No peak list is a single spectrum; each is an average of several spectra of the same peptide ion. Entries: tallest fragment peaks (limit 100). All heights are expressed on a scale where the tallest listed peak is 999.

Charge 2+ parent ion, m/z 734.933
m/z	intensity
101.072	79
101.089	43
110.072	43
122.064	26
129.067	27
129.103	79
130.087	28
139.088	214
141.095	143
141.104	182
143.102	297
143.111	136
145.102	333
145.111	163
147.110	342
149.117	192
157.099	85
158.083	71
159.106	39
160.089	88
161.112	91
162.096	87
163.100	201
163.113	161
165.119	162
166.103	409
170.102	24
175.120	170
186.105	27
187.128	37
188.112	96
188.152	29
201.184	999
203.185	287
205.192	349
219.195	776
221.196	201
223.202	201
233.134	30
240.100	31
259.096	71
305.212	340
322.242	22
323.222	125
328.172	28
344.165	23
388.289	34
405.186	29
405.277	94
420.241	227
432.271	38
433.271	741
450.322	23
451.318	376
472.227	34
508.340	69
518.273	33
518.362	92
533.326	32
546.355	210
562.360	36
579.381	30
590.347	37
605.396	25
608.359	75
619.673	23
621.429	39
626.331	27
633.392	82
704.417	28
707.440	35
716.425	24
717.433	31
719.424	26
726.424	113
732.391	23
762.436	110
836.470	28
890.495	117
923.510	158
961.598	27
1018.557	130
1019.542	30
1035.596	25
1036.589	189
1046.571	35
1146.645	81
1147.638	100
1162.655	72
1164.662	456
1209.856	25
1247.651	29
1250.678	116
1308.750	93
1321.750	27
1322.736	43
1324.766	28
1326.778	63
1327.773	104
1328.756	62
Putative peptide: [iTRAQ8plex]-QLSEQQK[iTRAQ8plex] - very high
Modified residues: an iTRAQ 8-plex tag on the N-terminus and an iTRAQ 8-plex tag on K7 | Formula: C49[13C]14H109N17[15N]2O20 | Matched intensity: 24% | Bond coverage: 6 of 6 | Source protein: Uncharacterized protein YaiL (yaiL, P51024) | Taxon: Escherichia coli
Explained peaks: 101.07 [imm. Q], 305.21 [cleaved tag], 405.28 [a1], 433.27 [b1], 451.32 [y1], 518.36 [a2], 546.36 [b2], 562.36 [y2-NH3], 579.38 [y2], 605.40 [a3], 633.39 [b3], 707.44 [y3], 726.42 [p-NH3++], 762.44 [b4], 836.47 [y4], 890.50 [b5], 923.51 [y5], 1018.56 [b6], 1036.59 [y6]

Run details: The sample analysed here came from Escherichia coli. Fragmentation: HCD.